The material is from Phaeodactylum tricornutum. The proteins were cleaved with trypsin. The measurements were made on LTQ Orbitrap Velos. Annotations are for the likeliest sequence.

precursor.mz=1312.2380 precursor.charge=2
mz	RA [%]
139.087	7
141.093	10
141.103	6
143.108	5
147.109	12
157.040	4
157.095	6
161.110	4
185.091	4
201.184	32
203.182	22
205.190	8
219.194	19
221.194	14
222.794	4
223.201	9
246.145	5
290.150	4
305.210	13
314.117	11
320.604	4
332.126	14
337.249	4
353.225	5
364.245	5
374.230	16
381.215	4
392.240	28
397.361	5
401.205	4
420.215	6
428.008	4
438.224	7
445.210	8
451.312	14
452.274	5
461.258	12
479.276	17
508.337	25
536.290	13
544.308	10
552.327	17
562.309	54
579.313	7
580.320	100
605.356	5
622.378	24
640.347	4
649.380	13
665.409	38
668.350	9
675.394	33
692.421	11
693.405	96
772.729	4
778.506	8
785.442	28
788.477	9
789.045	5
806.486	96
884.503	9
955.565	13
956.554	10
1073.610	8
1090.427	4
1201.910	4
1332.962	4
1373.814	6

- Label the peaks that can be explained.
  157.095 → int. PS-CO
185.091 → int. PS
305.210 → intact tag
314.117 → int. PSM[Oxidation]-H2O
332.126 → int. PSM[Oxidation]
364.245 → a1
392.240 → b1
445.210 → int. LPSM[Oxidation]
451.312 → y1
461.258 → b2-H2O
479.276 → b2
508.337 → y2
552.327 → a3
562.309 → b3-H2O
580.320 → b3
605.356 → y3-NH3
622.378 → y3
665.409 → a4
675.394 → b4-H2O
693.405 → b4
785.442 → y4
788.477 → b5-H2O
806.486 → b5
884.503 → y5
1073.610 → b8-CH4SO

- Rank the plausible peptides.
  [iTRAQ8plex]-SSTILPSM[Oxidation]IGFTIAVYNGK[iTRAQ8plex] 0.99

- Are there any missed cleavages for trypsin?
  No site was missed.